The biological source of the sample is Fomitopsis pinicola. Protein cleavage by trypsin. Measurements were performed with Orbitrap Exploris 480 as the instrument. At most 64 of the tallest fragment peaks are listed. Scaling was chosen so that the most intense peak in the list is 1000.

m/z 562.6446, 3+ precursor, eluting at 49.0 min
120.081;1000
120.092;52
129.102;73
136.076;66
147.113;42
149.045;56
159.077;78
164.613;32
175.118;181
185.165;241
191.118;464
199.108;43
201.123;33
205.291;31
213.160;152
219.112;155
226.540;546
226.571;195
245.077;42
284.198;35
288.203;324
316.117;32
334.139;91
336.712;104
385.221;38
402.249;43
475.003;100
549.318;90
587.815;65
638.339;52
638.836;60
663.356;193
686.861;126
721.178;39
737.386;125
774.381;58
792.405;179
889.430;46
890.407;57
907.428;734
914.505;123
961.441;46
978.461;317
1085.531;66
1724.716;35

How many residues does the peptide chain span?
15 amino acid residues.

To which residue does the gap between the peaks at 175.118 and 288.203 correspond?
Observed 113.085, residue mass 113.084, matched to leucine or isoleucine (L/I).

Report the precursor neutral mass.
First m/z − 1.00728, then × 3: 1684.912 Da.

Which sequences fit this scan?
1. LVTPTSSNVDLRDIR, probability 99%

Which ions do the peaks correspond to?
175.118 → y1
288.203 → y2
336.712 → y5(2+)
587.815 → y10(2+)
638.339 → y11(2+)
686.861 → y12(2+)
737.386 → y13(2+)
213.160 → b2
385.221 → y3-18
185.165 → a2
638.836 → y11(2+) iso1
Probable second peptide in the scan: FADENFNLR, charge 2, m/z 563.27; its peaks: b2 219.112, b3 334.139, y3 402.249, y4 549.318, y5 663.356, y6 792.405, y7 907.428, y8 978.461